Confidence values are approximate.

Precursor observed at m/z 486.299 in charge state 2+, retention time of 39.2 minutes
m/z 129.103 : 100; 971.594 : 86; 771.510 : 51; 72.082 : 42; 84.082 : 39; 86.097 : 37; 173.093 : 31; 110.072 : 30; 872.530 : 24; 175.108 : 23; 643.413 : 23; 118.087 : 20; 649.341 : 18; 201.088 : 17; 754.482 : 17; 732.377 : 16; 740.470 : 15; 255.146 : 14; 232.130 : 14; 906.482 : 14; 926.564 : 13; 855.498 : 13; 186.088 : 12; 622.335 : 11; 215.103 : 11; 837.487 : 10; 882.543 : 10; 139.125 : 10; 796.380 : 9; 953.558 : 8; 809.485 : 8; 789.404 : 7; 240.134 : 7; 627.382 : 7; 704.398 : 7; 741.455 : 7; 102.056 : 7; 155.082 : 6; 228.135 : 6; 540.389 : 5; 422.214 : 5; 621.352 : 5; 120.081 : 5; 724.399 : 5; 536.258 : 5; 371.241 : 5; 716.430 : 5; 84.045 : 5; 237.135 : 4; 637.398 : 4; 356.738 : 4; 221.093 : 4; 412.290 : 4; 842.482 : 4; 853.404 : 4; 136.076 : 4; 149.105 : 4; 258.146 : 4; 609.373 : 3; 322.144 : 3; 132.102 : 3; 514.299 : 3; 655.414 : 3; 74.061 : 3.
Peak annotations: {"971.59": "precursor", "771.51": "y7", "72.08": "immonium V", "84.08": "immonium K-NH3", "86.10": "immonium L/I", "173.09": "a2", "643.41": "y6", "118.09": "y1", "201.09": "b2", "754.48": "y7-NH3", "740.47": "b7", "232.13": "y2", "215.10": "y2-NH3", "837.49": "b8-NH3", "882.54": "y8-H2O", "627.38": "b6", "102.06": "immonium E", "84.05": "immonium E-H2O", "412.29": "internal GKIL", "609.37": "b6-H2O", "514.30": "b5"}
Match: AEKGKILNV
Estimated probability: 99%
Modified residues: none
Molecular formula: C43H78N12O13
Monoisotopic mass: 970.5811 Da
Bonds covered: 6 of 8
Source protein: Protein ITPRID2 (ITPRID2, P28290)
Residues: 321-329
Precursor neutral mass: 970.583 Da
Looks chimeric with: GQVHGGLM(+15.99)GV/2 at m/z 485.74, with y2 175.11, b2 186.09, y3 322.14, b4 422.21, b6 536.26, b7 649.34, b8 796.38, b9 853.40

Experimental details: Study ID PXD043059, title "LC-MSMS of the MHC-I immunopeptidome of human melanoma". Taxonomy: Homo sapiens. Sample conditions: extract: MHC class I immunoprecipitated peptides. Protease: none. Source instrument: orbitrap.